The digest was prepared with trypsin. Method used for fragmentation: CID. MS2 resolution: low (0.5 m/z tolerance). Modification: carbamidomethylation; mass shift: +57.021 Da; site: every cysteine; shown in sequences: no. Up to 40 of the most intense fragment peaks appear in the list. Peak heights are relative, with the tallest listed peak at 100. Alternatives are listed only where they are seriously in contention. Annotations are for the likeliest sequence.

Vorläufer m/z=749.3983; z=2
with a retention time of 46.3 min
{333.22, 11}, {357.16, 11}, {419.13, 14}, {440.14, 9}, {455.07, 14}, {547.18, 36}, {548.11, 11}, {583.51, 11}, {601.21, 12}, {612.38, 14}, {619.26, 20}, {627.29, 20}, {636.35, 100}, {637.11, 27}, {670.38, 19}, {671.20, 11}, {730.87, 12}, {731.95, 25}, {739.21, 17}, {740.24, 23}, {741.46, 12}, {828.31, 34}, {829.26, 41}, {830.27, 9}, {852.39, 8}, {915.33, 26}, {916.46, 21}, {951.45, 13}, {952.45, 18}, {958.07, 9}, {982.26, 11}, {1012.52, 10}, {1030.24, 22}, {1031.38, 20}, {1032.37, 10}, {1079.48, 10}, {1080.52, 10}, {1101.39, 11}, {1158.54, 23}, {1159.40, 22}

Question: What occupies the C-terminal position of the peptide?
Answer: Arginine, symbol R.

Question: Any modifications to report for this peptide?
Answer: None.

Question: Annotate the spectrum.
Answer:
419.13,y3
547.18,y4
828.31,y7
915.33,y8
1030.24,y9
1101.39,y10
1158.54,y11
636.35,y12 2+
670.38,b7
951.45,b10
1079.48,b11
440.14,a5
740.24,p-H2O 2+
548.11,y4 isotope
671.20,b7 isotope

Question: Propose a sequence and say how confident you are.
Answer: LILGADSPAIQEDR
Certainty: 99%
Also possible: none in contention